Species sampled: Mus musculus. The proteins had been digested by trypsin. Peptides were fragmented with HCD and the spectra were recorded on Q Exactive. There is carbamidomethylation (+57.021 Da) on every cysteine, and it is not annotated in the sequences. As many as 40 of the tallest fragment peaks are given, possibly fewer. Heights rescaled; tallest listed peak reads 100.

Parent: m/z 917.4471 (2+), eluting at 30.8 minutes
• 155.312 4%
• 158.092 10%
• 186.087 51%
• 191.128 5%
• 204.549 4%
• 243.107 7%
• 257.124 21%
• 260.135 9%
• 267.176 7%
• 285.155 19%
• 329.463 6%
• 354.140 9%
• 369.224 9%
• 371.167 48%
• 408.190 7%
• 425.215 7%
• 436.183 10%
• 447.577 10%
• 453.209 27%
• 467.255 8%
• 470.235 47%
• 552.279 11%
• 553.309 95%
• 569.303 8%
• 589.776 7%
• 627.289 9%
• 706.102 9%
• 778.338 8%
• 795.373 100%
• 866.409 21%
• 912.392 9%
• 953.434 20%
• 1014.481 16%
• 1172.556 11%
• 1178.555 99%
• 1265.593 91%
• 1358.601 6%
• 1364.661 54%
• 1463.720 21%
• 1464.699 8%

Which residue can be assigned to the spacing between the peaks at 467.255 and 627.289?
The gap comes to 160.034. The residue that fits is cysteine (C) with carbamidomethylation, residue mass 160.031.

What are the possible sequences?
NAGQVVSPQSAPACAENK[Label:13C(6)]
Reliability: high
Could also be: none close

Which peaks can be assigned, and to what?
158.092 -> a2, 186.087 -> b2, 243.107 -> b3, 257.124 -> AGQ internal, 267.176 -> y2, 285.155 -> GQV internal, 354.140 -> b4-NH3, 371.167 -> b4, 453.209 -> b5-NH3, 467.255 -> y4, 470.235 -> b5, 552.279 -> b6-NH3, 569.303 -> b6, 589.776 -> y11 2+, 627.289 -> y5, 778.338 -> y7-NH3, 795.373 -> y7, 866.409 -> y8, 953.434 -> y9, 1178.555 -> y11, 1265.593 -> y12, 1364.661 -> y13, 1463.720 -> y14

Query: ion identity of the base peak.
m/z 795.373 = y7; the last 7 residues (PACAENK), charge 1+.